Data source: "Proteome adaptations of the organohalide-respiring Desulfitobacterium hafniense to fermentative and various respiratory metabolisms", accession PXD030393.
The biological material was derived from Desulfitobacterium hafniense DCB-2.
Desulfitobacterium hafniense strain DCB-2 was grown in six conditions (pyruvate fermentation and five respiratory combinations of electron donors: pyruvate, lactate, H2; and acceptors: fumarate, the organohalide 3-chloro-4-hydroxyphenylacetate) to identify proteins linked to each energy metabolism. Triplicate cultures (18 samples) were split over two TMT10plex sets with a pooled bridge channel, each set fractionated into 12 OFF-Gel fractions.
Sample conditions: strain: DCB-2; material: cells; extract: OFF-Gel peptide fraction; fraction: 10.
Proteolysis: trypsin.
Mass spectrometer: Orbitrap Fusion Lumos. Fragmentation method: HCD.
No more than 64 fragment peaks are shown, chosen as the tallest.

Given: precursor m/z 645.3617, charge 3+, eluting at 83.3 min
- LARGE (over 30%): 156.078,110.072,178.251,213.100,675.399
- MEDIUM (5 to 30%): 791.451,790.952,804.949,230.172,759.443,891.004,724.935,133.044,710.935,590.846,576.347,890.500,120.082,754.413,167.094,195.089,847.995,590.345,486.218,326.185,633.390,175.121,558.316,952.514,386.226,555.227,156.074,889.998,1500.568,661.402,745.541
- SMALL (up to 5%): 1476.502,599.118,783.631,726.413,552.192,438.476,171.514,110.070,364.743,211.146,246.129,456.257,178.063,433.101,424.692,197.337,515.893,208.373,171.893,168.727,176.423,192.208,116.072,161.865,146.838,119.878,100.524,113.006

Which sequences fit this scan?
(tmt)-AQEGRPTPLLGVC(cam)LGH (prob. 99%)

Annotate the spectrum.
mz,ion
156.078,y1
213.100,y2
326.185,y3
486.218,y4
558.316,b3
386.226,b5²⁺
590.345,b9²⁺
675.399,b11²⁺
724.935,b12²⁺
804.949,b13²⁺
889.998,b15²⁺
195.089,y2-H2O
754.413,b5-NH3
952.514,b7-NH3
211.146,internal-PL
110.072,immonium H
133.044,immonium C(cam)
230.172,intact tag
590.846,b9²⁺ M+1
890.500,b15²⁺ M+1
891.004,b15²⁺ M+2

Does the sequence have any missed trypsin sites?
Zero.

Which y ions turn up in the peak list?
y1, y2, y3 and y4.

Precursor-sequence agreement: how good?
The m/z should be 645.3542 in theory, so the error is +11.7 ppm.